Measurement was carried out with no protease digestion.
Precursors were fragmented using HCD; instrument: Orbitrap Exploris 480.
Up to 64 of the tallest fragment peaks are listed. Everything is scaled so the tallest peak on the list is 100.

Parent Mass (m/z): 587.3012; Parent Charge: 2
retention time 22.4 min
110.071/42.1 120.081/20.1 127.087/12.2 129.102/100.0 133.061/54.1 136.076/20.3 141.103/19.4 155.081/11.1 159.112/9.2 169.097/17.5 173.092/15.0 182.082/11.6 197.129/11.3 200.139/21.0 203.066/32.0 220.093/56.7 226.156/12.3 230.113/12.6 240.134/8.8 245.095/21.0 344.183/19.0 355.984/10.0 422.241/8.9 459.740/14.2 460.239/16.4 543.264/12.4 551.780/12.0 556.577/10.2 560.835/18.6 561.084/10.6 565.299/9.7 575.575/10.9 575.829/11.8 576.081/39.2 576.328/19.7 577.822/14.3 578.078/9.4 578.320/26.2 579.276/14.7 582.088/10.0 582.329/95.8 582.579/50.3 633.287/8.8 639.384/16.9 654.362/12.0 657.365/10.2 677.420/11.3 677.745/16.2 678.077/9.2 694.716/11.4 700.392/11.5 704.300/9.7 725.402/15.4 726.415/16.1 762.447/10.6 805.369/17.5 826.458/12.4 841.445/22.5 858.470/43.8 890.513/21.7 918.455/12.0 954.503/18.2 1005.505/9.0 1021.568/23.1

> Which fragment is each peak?
y1 +N at 133.061 | y2 +S at 220.093 | y8 at 858.470 | y9 +M(+15.99) at 1005.505 | y10²⁺ +P at 551.780 | b2 +AP at 169.097 | b6 at 654.362 | b7 +A at 725.402 | b9 +TQ at 954.503 | y2-NH3 at 203.066 | y8-NH3 at 841.445 | y10-NH3²⁺ at 543.264 | b8-CH4SO at 762.447 | b9-CH4SO at 890.513 | a2 at 141.103 | PKLATQ internal at 639.384

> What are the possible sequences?
APM(+15.99)PKLATQSN (99%)

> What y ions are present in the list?
y1, y2, y8, y9 and y10.

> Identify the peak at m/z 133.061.
Peak m/z 133.061 -> y1: the last residue (N), charge 1+.